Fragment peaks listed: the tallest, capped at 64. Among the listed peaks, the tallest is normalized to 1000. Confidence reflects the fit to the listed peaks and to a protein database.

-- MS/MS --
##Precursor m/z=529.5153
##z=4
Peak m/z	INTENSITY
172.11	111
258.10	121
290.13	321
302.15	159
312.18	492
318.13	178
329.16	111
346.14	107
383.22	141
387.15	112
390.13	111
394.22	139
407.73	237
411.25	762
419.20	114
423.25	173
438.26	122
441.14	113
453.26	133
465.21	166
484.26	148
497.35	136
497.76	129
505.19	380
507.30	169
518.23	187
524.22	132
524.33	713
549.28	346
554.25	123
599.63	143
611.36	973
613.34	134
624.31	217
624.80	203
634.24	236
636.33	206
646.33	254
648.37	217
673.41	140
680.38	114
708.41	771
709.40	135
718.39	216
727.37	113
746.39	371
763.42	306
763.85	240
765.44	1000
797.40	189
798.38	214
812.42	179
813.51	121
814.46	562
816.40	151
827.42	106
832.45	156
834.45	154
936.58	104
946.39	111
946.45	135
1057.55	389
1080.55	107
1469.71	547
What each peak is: {"y2": 312.18, "y3": 411.25, "y4": 524.33, "y5": 611.36, "y6": 708.41, "y7": 765.44, "y7++": 383.22, "y10": 1080.55, "y13": 1469.71, "b2": 318.13, "b5": 646.33, "y3-NH3": 394.22, "y4-NH3": 507.30, "internal-PEYD": 505.19, "internal-PEYDE": 634.24}
What it could be:
1) MWISKPEYDEAGPSIVHR [99%]
Formula: C95H143N25O28S; Calculated monoisotopic mass: 2114.0255 Da; Mass error: +3.1 ppm; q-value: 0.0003; Protein match: Actin, gamma-enteric smooth muscle (ACTG2, P63267); Protein positions: 356-373; Protein's organism: Homo sapiens; Stretches of unproven order: M1-W2, I3-K5, P6-Y8, D9-A11, H17-R18

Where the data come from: Organism(s): Homo sapiens. The proteins underwent trypsin digestion. Spectra from timsTOF Pro. Fragment m/z values are singly charged equivalents where a charge could be assigned, and as recorded otherwise.